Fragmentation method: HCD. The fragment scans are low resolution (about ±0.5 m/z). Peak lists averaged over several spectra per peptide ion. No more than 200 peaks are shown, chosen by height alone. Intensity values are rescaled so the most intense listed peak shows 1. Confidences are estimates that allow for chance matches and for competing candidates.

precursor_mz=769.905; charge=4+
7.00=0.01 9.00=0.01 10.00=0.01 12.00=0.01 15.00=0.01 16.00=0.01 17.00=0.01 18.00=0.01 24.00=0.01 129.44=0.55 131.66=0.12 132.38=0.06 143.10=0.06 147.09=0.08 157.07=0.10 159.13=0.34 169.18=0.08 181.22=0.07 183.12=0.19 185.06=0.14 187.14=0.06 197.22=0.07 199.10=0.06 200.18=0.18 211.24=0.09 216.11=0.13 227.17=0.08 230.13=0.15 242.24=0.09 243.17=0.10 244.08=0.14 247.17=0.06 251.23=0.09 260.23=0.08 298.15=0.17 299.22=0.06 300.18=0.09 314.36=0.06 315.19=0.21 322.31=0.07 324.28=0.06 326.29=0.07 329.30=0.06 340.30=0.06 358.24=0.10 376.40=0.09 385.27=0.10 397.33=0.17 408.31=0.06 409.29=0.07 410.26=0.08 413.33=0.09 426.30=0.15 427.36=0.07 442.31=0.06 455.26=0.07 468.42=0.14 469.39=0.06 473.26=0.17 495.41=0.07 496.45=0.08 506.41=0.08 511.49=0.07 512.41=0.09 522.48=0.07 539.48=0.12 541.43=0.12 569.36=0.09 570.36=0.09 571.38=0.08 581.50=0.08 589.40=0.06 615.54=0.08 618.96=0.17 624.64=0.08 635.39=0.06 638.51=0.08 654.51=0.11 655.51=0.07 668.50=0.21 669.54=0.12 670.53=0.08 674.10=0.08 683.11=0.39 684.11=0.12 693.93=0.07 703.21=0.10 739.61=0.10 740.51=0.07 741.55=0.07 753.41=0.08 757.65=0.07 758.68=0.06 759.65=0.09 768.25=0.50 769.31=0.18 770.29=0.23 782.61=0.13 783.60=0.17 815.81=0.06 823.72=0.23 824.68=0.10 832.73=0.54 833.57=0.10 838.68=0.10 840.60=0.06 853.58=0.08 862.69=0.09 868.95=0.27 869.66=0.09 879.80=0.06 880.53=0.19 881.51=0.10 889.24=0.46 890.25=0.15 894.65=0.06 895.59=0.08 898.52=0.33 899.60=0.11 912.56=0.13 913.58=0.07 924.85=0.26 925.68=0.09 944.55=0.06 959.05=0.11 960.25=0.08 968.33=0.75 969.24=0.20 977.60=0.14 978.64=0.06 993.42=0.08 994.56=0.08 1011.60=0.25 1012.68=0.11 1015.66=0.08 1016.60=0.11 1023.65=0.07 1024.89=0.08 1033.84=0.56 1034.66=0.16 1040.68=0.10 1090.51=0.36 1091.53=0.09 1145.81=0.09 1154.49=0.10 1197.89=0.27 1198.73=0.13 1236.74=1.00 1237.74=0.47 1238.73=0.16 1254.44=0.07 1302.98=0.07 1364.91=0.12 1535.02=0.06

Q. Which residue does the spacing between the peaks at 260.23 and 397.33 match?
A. Spacing 137.10 -> histidine (H), residue mass 137.06.

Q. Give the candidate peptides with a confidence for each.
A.
- SAAQDPLSQLMSAIEGLKPVQEDSLAHIK, very strong, 99%

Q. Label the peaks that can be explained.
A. 147.09 -> y1, 260.23 -> y2, 397.33 -> y3, 468.42 -> y4, 581.50 -> y5, 668.50 -> y6, 783.60 -> y7, 912.56 -> y8, 1040.68 -> y9, 1236.74 -> y11, 618.96 -> y11^2, 1364.91 -> y12, 683.11 -> y12^2, 739.61 -> y13^2, 1535.02 -> y14, 832.73 -> y15^2, 889.24 -> y16^2, 924.85 -> y17^2, 968.33 -> y18^2, 1033.84 -> y19^2, 1090.51 -> y20^2, 1154.49 -> y21^2, 1197.89 -> y22^2, 1254.44 -> y23^2, 1302.98 -> y24^2, 159.13 -> b2, 230.13 -> b3, 358.24 -> b4, 473.26 -> b5, 570.36 -> b6, 898.52 -> b9, 1011.60 -> b10, 242.24 -> y2-H2O, 895.59 -> y8-NH3, 1023.65 -> y9-NH3, 340.30 -> b4-H2O, 455.26 -> b5-H2O, 753.41 -> b8-NH3, 669.54 -> y6 13C, 899.60 -> b9 13C, 913.58 -> y8 13C, 1012.68 -> b10 13C, 1237.74 -> y11 13C

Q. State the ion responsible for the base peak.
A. m/z 1236.74 is due to y11, that is, the last 11 residues (PVQEDSLAHIK), charge 1+.

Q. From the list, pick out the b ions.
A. b2, b3, b4, b5, b6, b9 and b10.